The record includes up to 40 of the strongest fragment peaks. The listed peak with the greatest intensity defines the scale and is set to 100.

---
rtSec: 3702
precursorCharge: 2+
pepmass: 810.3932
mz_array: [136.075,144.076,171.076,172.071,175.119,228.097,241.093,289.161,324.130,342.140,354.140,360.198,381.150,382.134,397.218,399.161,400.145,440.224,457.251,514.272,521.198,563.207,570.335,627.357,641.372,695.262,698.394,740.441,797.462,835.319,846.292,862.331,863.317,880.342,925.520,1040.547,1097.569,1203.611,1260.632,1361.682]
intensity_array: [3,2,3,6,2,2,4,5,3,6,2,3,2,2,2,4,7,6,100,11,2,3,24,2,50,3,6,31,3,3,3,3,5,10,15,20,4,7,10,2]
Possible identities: {"(+57.02)-GGSTGYDNAVALPAGGR": 0.50}
Precursor neutral mass: 1618.772 Da
Assignments:
457.251	y5+
641.372	y7+
740.441	y8+
570.335	y6+
1040.547	y11+
925.520	y10+
1260.632	y13+
880.342	b9+
1203.611	y12+
172.071	b2+
342.140	b4-H2O+
440.224	y5-NH3+
863.317	b9-NH3+
289.161	y3+
399.161	b5-H2O+
241.093	b3-H2O+
695.262	b7+
862.331	b9-H2O+
360.198	y4+
136.075	imm Y
144.076	a2+
1361.682	y14+
175.119	y1+

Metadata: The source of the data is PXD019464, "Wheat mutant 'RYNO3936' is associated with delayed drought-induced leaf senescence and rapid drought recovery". The sample was sourced from Triticum aestivum. Leaf TCA/acetone protein extraction, reduction, MMTS alkylation, trypsin digestion, C18 stage-tip cleanup, iTRAQ labelling, LC-MS/MS on Orbitrap Fusion. Conditions of this sample: material: leaf. enzyme=trypsin. The experiment used Orbitrap Fusion as its mass spectrometer.